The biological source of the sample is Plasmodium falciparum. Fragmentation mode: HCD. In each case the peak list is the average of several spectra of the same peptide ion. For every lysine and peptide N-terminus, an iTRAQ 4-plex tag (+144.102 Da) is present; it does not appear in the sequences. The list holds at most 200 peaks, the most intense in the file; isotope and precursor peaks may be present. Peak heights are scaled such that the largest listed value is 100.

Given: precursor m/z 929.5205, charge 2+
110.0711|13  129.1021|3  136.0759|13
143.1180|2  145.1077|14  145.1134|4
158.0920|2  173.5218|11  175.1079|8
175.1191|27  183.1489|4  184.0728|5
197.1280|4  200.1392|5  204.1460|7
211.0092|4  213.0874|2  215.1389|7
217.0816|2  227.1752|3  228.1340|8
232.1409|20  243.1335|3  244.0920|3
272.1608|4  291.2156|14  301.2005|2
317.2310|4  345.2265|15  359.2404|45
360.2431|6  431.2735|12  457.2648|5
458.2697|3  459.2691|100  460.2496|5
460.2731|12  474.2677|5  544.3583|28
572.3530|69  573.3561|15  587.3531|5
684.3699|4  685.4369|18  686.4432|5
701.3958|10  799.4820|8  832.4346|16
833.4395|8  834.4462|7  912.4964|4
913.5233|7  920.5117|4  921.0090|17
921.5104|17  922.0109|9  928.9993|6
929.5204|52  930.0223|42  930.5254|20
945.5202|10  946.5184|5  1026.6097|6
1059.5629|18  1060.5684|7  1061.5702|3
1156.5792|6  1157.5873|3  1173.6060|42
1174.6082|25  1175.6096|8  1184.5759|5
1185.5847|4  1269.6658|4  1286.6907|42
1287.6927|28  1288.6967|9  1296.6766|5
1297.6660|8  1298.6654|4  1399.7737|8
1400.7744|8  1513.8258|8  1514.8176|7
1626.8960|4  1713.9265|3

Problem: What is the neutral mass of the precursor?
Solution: Mass (neutral) 1857.026 Da, computed as (m/z − 1.00728) × 2.

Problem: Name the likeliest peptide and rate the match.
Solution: SLNIINNLMNLDALR
Confidence: near certain, 99%

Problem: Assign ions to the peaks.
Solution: y1+ = 175.1191 | y3+ = 359.2404 | y4+ = 474.2677 | y5+ = 587.3531 | y6+ = 701.3958 | y7+ = 832.4346 | y8+ = 945.5202 | y9+ = 1059.5629 | y10+ = 1173.6060 | y11+ = 1286.6907 | y12+ = 1399.7737 | y13+ = 1513.8258 | y14+ = 1626.8960 | b1+ = 232.1409 | b2+ = 345.2265 | b3+ = 459.2691 | b4+ = 572.3530 | b5+ = 685.4369 | b6+ = 799.4820 | b7+ = 913.5233 | b8+ = 1026.6097 | y1-NH3+ = 158.0920 | y6-NH3+ = 684.3699 | y10-NH3+ = 1156.5792 | y11-NH3+ = 1269.6658 | a1+ = 204.1460 | a2+ = 317.2310 | a3+ = 431.2735 | a4+ = 544.3583 | parent-H2O++ = 920.5117 | parent-NH3++ = 921.0090 | parent++ = 929.5204 | LN-CO internal = 200.1392 | II internal = 227.1752 | LN internal = 228.1340 | intact tag = 145.1077 | y3+ iso1 = 360.2431 | b3+ iso1 = 460.2731 | b4+ iso1 = 573.3561 | b5+ iso1 = 686.4432 | y7+ iso1 = 833.4395 | y7+ iso2 = 834.4462 | parent-NH3++ iso1 = 921.5104 | parent-NH3++ iso2 = 922.0109 | parent++ iso1 = 930.0223 | parent++ iso2 = 930.5254 | y8+ iso1 = 946.5184 | y9+ iso1 = 1060.5684 | y9+ iso2 = 1061.5702 | y10-NH3+ iso1 = 1157.5873 | y10+ iso1 = 1174.6082 | y10+ iso2 = 1175.6096 | y11+ iso1 = 1287.6927 | y11+ iso2 = 1288.6967 | y12+ iso1 = 1400.7744 | y13+ iso1 = 1514.8176